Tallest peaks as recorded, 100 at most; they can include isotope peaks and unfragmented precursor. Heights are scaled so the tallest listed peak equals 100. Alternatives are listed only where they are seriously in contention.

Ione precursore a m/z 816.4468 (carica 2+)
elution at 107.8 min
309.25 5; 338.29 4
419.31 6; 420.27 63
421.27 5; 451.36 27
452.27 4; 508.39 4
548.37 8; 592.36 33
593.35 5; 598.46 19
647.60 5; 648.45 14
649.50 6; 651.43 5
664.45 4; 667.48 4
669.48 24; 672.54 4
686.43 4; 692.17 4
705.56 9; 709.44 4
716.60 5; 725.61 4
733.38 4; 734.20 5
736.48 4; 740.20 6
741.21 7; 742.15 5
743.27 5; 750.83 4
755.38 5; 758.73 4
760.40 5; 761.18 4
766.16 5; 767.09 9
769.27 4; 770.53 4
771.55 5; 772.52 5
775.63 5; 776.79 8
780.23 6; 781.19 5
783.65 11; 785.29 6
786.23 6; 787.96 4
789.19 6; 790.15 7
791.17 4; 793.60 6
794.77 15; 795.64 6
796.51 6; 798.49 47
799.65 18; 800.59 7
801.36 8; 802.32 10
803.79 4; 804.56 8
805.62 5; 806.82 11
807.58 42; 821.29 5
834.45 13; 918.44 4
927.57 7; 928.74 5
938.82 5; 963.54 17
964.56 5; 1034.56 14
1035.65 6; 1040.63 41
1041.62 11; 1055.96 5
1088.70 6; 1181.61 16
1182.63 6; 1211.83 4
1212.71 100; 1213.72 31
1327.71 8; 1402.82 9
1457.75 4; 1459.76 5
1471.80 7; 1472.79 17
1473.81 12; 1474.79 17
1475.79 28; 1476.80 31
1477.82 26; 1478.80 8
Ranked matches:
- [TMTpro]-N[Deamidated]GDLEEAFK[TMTpro] 98%
Modified residues: a TMTpro tag on the N-terminus, deamidation on N1 and a TMTpro tag on K9; Monoisotopic mass: 1630.8699 Da; Error: +5.6 ppm; Explained intensity: 51%; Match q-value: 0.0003
Explained peaks:
y1: 451.36
y2: 598.46
y3: 669.48
y4: 798.49
y5: 927.57
y6: 1040.63
y8: 1212.71
b1: 420.27
b3: 592.36
b4: 705.56
b5: 834.45
b6: 963.54
b7: 1034.56
b8: 1181.61
y3-H2O: 651.43
precursor-H2O(2+): 807.58
b1+i: 421.27
y1+i: 452.27
b3+i: 593.35
y4+i: 799.65
b6+i: 964.56
b7+i: 1035.65
y6+i: 1041.62
b8+i: 1182.63
y8+i: 1213.72

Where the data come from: The sample comes from Homo sapiens. Digest: trypsin. The instrument was Orbitrap Fusion, and the fragmentation method was CID. The fragment scans are low resolution (about ±0.5 m/z).